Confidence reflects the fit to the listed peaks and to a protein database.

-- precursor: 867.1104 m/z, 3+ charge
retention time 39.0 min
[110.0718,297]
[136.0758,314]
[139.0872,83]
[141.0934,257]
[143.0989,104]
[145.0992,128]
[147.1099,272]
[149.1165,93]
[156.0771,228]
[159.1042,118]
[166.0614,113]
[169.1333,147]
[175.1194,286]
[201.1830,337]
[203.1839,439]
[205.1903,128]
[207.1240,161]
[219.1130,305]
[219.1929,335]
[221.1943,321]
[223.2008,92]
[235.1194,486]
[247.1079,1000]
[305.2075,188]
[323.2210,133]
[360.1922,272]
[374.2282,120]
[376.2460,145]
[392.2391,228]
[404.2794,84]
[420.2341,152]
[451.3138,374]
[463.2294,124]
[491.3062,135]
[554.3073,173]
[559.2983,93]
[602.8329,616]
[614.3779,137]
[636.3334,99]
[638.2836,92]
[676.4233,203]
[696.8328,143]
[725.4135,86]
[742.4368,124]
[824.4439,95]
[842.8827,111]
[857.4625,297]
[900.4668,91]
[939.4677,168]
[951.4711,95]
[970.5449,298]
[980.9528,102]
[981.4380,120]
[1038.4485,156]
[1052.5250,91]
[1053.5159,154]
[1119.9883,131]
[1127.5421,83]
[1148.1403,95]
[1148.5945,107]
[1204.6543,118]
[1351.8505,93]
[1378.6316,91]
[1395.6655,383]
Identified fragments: y1 451.3138, y2 614.3779, y3 742.4368, y4 857.4625, y5 970.5449, y6(2+) 554.3073, y7 1204.6543, y7(2+) 602.8329, b1 392.2391, b2 491.3062, b5 824.4439, b6 939.4677, b7 1053.5159, b10 1395.6655, y3-NH3 725.4135, y4-H2O(2+) 420.2341, b8-H2O 1148.5945, b10-NH3 1378.6316, DPHL internal 463.2294, H immonium 110.0718, Y immonium 136.0758
Proposed sequence: [+304.2054]-SVGFEDNLNDPHLDQYK[+304.2054]
ID confidence: near certain, 99%
Chemical formula: C101[13C]14H175N29[15N]2O37 | Precursor mass error: -3.1 ppm | Cleavages seen: 12 of 16 | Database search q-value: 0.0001 | Protein match: Aminopeptidase (C7M84_014558, A0A423ST31) | Protein positions: 754-770 | Species: Penaeus vannamei | Precursor neutral mass: 2598.309 Da | Cleavage: one end was not made by the enzyme

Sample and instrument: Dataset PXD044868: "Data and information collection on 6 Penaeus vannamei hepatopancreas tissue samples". The sample comes from Penaeus vannamei. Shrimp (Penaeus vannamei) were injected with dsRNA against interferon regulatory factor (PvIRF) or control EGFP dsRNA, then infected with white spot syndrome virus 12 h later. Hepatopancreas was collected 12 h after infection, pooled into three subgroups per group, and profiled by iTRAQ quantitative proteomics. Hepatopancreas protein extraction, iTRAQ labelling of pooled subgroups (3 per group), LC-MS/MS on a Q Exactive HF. Sample details: material: hepatopancreas; treatment: white spot syndrome virus infection; time: 12 h post infection. Protease used: trypsin. Instrument of acquisition: Q Exactive HF.